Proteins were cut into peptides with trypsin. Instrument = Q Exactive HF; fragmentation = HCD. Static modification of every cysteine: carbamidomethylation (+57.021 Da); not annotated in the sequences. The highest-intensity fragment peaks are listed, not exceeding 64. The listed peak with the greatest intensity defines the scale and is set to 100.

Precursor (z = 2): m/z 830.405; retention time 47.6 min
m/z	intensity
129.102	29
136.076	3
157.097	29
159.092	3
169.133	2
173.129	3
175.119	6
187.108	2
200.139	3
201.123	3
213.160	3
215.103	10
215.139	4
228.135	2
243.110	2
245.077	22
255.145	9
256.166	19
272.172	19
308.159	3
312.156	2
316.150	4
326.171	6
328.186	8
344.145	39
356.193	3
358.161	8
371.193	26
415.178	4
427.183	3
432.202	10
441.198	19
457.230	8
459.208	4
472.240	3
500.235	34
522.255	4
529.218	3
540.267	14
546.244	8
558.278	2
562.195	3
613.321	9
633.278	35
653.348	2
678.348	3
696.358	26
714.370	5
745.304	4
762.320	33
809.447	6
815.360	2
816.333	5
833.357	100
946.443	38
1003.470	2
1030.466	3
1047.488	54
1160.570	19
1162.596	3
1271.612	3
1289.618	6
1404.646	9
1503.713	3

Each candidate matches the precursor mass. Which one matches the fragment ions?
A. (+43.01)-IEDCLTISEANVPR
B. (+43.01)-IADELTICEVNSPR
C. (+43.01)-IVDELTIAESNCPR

Final answer: C, (+43.01)-IVDELTIAESNCPR. The matched b and y ions number 4 for A, 5 for B and 19 for C.

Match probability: 90%
Fragment annotation: 833.357 [y7] | 1047.488 [y9] | 344.145 [int. VDE] | 946.443 [y8] | 633.278 [y5] | 500.235 [b4] | 762.320 [y6] | 129.102 [a1] | 157.097 [b1] | 696.358 [b6-H2O] | 371.193 [b3] | 245.077 [int. DE] | 256.166 [b2] | 272.172 [y2] | 1160.570 [y10] | 432.202 [y3] | 215.103 [int. VD] | 613.321 [b5] | 255.145 [y2-NH3] | 1404.646 [y12] | 546.244 [y4] | 457.230 [int. VDEL] | 358.161 [int. DEL] | 175.119 [y1] | 1289.618 [y11] | 809.447 [b7-H2O] | 816.333 [y7-NH3] | 714.370 [b6] | 459.208 [int. DELT] | 415.178 [y3-NH3] | 215.139 [int. LT] | 1503.713 [y13] | 529.218 [y4-NH3] | 472.240 [a4] | 1030.466 [y9-NH3] | 1271.612 [y11-H2O] | 187.108 [int. VD-CO]